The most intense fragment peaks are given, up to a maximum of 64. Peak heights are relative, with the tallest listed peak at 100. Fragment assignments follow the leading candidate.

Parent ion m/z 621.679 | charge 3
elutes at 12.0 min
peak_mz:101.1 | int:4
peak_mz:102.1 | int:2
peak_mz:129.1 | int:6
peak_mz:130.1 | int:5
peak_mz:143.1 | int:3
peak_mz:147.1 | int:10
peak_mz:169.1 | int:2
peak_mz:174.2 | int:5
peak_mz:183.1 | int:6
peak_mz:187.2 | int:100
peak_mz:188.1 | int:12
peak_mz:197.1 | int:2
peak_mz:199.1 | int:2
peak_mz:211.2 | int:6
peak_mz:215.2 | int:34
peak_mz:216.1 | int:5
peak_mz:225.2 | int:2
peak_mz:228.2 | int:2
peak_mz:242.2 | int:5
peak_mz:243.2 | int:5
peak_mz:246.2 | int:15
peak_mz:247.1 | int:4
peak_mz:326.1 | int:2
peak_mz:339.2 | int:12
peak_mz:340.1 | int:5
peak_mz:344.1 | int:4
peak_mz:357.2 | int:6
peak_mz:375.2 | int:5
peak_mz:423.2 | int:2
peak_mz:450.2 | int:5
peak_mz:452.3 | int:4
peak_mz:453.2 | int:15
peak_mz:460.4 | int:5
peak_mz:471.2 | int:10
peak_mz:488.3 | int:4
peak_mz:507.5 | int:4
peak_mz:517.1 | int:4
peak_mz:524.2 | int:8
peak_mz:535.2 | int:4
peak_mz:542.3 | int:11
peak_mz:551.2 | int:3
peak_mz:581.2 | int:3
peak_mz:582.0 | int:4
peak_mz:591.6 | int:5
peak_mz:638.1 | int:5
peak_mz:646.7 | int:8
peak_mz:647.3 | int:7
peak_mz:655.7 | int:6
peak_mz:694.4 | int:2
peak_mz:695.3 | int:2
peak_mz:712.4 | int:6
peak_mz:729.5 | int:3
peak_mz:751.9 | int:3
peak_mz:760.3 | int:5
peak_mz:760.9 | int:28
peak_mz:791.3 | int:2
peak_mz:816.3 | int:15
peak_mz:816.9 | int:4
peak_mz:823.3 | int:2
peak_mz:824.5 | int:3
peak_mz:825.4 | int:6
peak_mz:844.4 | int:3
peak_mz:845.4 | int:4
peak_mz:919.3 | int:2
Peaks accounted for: 147.1: y(1), 246.2: y(2), 375.2: y(3), 488.3: y(4), 729.5: y(6), 844.4: y(7), 591.6: y(10)^2+, 760.9: y(13)^2+, 215.2: b(2), 344.1: b(3), 471.2: y(4)-NH3, 646.7: y(11)-H2O^2+, 816.3: y(14)-H2O^2+, 187.2: a(2)
Suggested sequence: TLEPLQLSHDQLLEVK
Confidence: confident, 99%
PTMs: none; Molecular formula: C83H139N21O27; Share of listed intensity explained: 51%; Bonds covered: 9 of 15; Stretches of unproven order: T1-L2, P4-Q6, L7-H9, Q11-L12

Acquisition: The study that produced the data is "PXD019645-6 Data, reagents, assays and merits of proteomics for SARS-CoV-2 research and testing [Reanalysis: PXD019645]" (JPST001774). The data also support Vero E6 genome annotation and spectral libraries for DIA and PRM assays of viral proteins. The digest was prepared with trypsin. The mass spectrometer was Orbitrap Fusion Lumos. The fragment scans are low resolution (about ±0.5 m/z).